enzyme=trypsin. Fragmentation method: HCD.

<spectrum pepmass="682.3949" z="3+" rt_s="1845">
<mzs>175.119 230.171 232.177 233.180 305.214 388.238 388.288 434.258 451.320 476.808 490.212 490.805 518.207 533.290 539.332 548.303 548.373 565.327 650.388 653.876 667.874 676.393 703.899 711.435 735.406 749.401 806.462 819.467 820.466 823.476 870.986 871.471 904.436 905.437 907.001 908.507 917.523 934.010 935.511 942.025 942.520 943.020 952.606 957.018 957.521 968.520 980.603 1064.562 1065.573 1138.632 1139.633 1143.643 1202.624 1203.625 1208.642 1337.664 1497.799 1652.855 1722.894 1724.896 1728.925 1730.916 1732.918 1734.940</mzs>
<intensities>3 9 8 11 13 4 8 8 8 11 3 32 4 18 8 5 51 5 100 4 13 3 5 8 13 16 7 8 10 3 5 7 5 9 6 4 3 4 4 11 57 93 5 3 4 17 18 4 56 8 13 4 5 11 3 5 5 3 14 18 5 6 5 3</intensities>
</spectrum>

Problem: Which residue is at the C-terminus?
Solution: Lysine, written K.

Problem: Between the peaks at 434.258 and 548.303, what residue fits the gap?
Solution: The spacing comes out at 114.045. That corresponds to asparagine (N), residue mass 114.043.

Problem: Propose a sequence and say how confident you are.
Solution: (+304.21)-ENK(+304.21)PPC(+57.02)YPK(+304.21) (very high, 99%)

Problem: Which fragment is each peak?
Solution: intact tag at 305.214; b1 at 434.258; y1 at 451.320; b3^2 at 490.805; int(PPC(+57.02)Y) at 518.207; y6^2 at 533.290; b4^2 at 539.332; b2 at 548.303; y2 at 548.373; b6^2 at 667.874; p-H2O^3 at 676.393; y3 at 711.435; b7^2 at 749.401; y8^2 at 806.462; y4 at 871.471; a3 at 952.606; y5 at 968.520; b3 at 980.603; y6 at 1065.573; b7 at 1497.799

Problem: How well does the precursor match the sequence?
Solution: A theoretical m/z of 682.3938 puts the error at +1.5 ppm.

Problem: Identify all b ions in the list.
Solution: b1, b2, b3, b4, b6 and b7.

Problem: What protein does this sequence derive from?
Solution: Ubiquitin carboxyl-terminal hydrolase 8 (Usp8, Q80U87), residues 705 to 713.

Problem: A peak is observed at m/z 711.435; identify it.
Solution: m/z 711.435 represents y3, namely the last 3 residues (YPK), charge 1+.